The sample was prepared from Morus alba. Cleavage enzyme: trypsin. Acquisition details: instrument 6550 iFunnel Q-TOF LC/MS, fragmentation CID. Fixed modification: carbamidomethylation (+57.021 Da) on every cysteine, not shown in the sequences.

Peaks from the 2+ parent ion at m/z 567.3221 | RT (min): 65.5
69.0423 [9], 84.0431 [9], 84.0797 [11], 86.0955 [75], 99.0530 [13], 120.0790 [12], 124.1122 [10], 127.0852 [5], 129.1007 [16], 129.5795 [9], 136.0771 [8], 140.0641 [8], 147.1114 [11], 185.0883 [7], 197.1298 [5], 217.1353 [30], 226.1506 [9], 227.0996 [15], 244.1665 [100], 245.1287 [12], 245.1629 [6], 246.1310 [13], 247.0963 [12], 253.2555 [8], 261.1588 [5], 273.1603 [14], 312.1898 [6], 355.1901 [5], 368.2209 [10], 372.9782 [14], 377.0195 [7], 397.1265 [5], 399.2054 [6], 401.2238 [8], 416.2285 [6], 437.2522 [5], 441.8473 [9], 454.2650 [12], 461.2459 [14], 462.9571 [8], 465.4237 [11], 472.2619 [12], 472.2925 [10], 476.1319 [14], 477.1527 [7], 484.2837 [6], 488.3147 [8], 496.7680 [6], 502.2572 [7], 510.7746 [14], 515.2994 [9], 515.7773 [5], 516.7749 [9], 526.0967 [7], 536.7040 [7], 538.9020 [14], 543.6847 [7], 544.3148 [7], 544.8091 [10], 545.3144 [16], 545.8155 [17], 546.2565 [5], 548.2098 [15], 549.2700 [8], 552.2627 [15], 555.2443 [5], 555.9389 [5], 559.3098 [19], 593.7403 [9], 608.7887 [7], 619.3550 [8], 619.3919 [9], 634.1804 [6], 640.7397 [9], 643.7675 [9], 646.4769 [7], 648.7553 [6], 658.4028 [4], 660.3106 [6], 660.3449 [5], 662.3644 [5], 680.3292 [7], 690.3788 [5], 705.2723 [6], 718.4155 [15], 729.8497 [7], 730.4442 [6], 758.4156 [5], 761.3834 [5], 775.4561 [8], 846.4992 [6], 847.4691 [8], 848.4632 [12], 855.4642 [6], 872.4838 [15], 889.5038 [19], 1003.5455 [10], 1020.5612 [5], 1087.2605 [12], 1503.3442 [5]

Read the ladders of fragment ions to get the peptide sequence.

Charge 2+ and m/z 567.3221 put the neutral mass of the precursor at 1132.630 Da.

y series, read from the C-terminus, starting from water plus a proton (19.018):
y1 147.1114: +128.0936 = K
y2 244.1665: +97.0551 = P
y 619.3550: +375.1885 = a stretch of undetermined residues
y 718.4155: +99.0605 = V
y 889.5038: +171.0883 = K(+43.01)
y 1020.5612: +131.0574 = M
From the final y ion to the full peptide (MH+): 113.08 = L/I

From a start of one proton (1.007), the b ions read from the N-terminal end:
b2 245.1287: +244.1214 = a gap that could be F + P, or L/I + M
b3 416.2285: +171.0998 = K(+43.01)
b4 515.2994: +99.0709 = V
b5 662.3644: +147.0650 = F
b6 775.4561: +113.0917 = L/I
From the end of the b ladder to the whole peptide (MH+, less water): 340.17 = a stretch of undetermined residues

Joining the ladders at b 775.4561 and y 244.1665: 115.02 = D

Calculated mass 1132.631 Da; matched peptide IMK(+43.01)VFLDPK. The ladders do not distinguish L from I.

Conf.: fairly confident
Explained peaks: y1+ +K = 147.1114, y2+ +P = 244.1665, y5+ +FLD = 619.3550, y6+ +V = 718.4155, y7+ +K(+43.01) = 889.5038, y8+ +M = 1020.5612, y8++ = 510.7746, b2+ +IM = 245.1287, b3+ +K(+43.01) = 416.2285, b4+ +V = 515.2994, b5+ +F = 662.3644, b6+ +L = 775.4561, y1-H2O+ = 129.1007, y4-H2O+ = 454.2650, y8-NH3+ = 1003.5455, y8-NH3++ = 502.2572, b3-NH3+ = 399.2054, b6-NH3+ = 758.4156, b7-H2O+ = 872.4838, a2+ = 217.1353, imm(K-NH3) = 84.0797, imm(L/I) = 86.0955, imm(F) = 120.0790